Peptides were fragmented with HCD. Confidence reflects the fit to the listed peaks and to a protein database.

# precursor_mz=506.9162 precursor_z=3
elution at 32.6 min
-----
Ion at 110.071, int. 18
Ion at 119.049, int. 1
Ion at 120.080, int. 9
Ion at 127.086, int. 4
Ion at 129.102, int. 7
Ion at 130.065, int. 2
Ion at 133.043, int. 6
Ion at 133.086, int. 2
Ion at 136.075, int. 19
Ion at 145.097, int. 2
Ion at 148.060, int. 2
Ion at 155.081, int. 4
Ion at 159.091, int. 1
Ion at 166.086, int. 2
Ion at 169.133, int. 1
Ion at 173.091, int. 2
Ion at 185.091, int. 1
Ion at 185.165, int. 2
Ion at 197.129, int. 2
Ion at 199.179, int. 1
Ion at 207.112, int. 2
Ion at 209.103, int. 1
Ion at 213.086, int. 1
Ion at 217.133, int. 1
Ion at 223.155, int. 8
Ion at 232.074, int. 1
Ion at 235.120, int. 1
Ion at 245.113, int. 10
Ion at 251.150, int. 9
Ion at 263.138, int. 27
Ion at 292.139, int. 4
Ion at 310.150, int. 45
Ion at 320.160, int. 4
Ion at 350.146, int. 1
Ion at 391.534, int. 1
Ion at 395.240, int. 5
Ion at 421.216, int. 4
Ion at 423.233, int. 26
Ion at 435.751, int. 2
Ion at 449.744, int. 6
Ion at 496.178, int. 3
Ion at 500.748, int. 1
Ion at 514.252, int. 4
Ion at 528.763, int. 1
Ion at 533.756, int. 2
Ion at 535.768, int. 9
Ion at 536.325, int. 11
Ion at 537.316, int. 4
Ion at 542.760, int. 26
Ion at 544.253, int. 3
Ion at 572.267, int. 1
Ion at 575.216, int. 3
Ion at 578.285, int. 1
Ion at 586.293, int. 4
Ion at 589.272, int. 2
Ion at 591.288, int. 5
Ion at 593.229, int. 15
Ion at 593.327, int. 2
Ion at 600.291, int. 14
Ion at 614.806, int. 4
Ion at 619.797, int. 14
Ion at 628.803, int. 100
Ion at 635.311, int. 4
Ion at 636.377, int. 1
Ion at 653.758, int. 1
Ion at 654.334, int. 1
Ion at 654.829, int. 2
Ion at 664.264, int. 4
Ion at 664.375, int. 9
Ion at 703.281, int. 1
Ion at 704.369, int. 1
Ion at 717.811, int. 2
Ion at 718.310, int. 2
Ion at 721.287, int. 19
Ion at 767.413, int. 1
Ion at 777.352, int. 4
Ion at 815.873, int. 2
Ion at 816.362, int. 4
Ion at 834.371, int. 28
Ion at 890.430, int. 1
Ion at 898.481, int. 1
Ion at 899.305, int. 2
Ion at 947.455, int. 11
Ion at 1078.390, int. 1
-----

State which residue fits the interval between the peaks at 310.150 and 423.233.
The spacing of 113.083 matches leucine or isoleucine (L/I), whose residue mass is 113.084.

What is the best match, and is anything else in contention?
TAHLIGAPHDGEGPF [confident]

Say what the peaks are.
  628.803 b13 2+
  310.150 b3
  263.138 y2
  423.233 b4
  110.071 immonium H
  593.229 int PHDGEG
  600.291 b12 2+
  619.797 b13-H2O 2+
  535.768 b11 2+
  120.080 immonium F
  664.375 b7
  251.150 int HL
  223.155 int HL-CO
  449.744 b9 2+
  591.288 b12-H2O 2+
  395.240 a4
  292.139 b3-H2O
  320.160 y3
  155.081 b2-H2O
  145.097 a2
  166.086 y1
  173.091 b2
  898.481 b9
  235.120 int PH
  350.146 int PHD
  209.103 int AH
  636.377 a7

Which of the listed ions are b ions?
b2, b3, b4, b7, b9, b11, b12 and b13.

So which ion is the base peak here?
The annotation at m/z 628.803 is b13 2+, which stands for the first 13 residues (TAHLIGAPHDGEG), charge 2+.